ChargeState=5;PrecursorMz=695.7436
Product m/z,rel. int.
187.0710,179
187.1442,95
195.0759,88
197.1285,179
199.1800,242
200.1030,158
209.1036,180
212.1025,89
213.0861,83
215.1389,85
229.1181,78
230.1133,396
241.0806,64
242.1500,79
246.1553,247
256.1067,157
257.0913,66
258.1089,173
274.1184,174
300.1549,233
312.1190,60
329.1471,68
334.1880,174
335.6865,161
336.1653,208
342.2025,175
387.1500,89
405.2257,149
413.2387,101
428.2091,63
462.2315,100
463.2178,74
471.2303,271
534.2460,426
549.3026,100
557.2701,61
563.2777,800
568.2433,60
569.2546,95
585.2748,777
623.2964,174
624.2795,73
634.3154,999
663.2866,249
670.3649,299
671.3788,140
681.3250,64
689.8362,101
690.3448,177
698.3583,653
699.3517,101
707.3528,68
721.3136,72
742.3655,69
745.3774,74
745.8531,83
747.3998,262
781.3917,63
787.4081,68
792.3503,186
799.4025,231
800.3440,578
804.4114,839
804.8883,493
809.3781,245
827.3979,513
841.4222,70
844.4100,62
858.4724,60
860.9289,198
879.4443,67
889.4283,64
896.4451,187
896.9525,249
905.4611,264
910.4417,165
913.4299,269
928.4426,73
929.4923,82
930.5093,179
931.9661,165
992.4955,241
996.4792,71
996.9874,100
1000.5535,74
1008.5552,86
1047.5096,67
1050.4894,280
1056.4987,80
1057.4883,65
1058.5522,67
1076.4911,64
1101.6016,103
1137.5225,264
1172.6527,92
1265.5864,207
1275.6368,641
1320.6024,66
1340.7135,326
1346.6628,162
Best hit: QRADNLETQLDAQEAAITQLQSHLHEAQC[Carbamidomethyl]R
Assignment confidence: 99%
Mods: carbamidomethylation on C29
Error: +3.2 ppm
Share of listed intensity explained: 39%
Bond coverage: 20 of 29
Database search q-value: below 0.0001
From protein: Flagellar attachment zone protein (LMXM_33_0690, E9B4N8)
Location: 687-716
Species: Leishmania mexicana
Observed mass: 3473.682 Da
Residues the ladder does not order: Q1-D4, L10-A12, I17-Q19, A27-Q28, C29-R30
What each peak is:
  585.2748 b5
  698.3583 b6
  800.3440 y6
  827.3979 b7
  534.2460 y4
  670.3649 a6
  1050.4894 y8
  471.2303 b4
  913.4299 y7
  1137.5225 y9
  896.9525 y15(2+) M+1
  663.2866 y5
  809.3781 b7-H2O
  300.1549 int(LDA)
  799.4025 a7
  1265.5864 y10
  860.9289 y14(2+)
  896.4451 y15(2+)
  931.9661 y16(2+)
  910.4417 b8-H2O
  689.8362 y11(2+)
  996.9874 y17(2+) M+1
  569.2546 y9(2+)
  1056.4987 b9
  624.2795 y10-H2O(2+)
  928.4426 b8
  996.4792 y17(2+)
  742.3655 b13(2+)
  707.3528 y18(3+)
  329.1471 int(AQE)
  1047.5096 b28(3+)
  681.3250 b6-NH3
  568.2433 b5-NH3
Another precursor seems to contribute: WSMPVHAPWSTGLATSEAR/3 at m/z 695.34, with y2 246.1553, b2 274.1184, y4 462.2315, y5 563.2777, y6 634.3154, y7 747.3998, y9 905.4611, y10 992.4955, y12 1275.6368, y13 1346.6628

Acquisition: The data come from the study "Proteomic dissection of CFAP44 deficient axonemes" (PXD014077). Organism: Leishmania mexicana MHOM/GT/2001/U1103. The sample: strain: MHOM/GT/2001/U1103 Cas9 T7; material: flagellar skeletons (axonemes) of promastigotes; genotype: parental (Cas9 T7); extract: detergent- and salt-insoluble flagellar skeleton fraction. Cleavage enzyme: trypsin. Fragmentation was carried out by HCD, with Q Exactive as the instrument.